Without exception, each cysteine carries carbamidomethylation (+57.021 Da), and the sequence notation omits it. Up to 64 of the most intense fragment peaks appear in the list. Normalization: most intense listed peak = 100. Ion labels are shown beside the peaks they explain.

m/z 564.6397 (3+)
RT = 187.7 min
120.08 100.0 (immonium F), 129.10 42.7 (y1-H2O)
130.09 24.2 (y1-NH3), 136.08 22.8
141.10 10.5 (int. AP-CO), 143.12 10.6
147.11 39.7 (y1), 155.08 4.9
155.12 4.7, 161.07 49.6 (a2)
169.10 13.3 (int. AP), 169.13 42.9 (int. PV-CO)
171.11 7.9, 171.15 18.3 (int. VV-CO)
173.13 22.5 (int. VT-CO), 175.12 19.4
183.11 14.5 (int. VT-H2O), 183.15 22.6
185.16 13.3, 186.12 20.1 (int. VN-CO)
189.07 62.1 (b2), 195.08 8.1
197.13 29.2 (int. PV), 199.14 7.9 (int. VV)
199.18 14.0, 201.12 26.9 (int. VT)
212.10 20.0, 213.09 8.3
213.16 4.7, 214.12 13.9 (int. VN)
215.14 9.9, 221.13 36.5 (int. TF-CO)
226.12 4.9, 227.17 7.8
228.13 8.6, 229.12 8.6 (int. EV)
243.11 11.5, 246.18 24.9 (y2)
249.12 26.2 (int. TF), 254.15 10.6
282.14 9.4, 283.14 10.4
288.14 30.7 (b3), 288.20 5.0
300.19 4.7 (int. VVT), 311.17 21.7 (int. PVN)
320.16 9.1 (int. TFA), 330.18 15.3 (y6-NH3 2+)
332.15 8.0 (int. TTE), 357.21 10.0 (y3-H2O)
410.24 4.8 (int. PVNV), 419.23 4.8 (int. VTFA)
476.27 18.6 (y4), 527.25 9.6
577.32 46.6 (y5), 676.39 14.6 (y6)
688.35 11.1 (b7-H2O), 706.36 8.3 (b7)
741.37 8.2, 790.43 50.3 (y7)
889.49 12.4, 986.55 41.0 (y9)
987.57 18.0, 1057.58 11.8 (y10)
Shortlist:
- GMVVTFAPVNVTTEVK - confident
Matched intensity: 77%
Backbone bonds with an ion: 10 of 15
Measured neutral mass: 1690.897 Da
Residues whose order the peaks leave open: G1-M2, V4-F6, P8-V9, T13-E14

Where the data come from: The sample was taken from Homo sapiens. Sample details: material: cell line; strain: HEYA8. Fragmentation type: HCD.